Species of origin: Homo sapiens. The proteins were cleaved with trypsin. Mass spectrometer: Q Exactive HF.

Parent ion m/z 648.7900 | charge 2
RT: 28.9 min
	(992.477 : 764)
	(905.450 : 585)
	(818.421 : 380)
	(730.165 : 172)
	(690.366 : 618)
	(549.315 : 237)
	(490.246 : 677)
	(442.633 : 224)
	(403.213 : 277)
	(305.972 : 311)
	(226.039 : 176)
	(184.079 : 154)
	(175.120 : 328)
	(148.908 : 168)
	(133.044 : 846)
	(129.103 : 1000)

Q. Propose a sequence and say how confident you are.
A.
1. SGC[Carbamidomethyl]SSQSISPMR 99%

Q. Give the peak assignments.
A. 133.044 is immonium C(cam), 992.477 is y9, 490.246 is y4, 690.366 is y6, 905.450 is y8, 818.421 is y7, 175.120 is y1, 403.213 is y3

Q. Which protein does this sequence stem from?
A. Growth factor receptor-bound protein 14 (GRB14, Q14449), residues 358 to 369.